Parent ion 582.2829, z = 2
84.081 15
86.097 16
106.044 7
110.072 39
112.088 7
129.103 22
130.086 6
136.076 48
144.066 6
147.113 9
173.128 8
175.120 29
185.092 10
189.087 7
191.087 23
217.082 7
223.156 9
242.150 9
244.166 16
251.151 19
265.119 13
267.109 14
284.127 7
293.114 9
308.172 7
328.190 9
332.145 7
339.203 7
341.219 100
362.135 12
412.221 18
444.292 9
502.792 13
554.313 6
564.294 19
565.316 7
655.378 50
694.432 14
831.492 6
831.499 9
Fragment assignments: 147.113: y1+ +K; 244.166: y2+ +P; 655.378: y6+; 328.190: y6++; 217.082: b2+ +DT; 129.103: y1-H2O+; 130.086: y1-NH3+; 362.135: b3-H2O+; 189.087: a2+; 412.221: int PGEK; 84.081: immonium K-NH3; 136.076: immonium Y
Best hit: DTYEPGEKPK, probable
PTMs: none | Formula: C51H78N12O19 | Error: +0.5 ppm | Share of listed intensity explained: 34% | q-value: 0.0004 | Precursor neutral mass: 1162.551 Da | Stretches of unproven order: D1-T2, Y3-E4, P5-K8

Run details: The analysed material came from Streptomyces rimosus subsp. rimosus. Sample details: material: cells. Proteolysis was carried out with trypsin. The mass spectrometer was Q Exactive HF. The software merged each recognised isotope cluster into one peak at charge 1.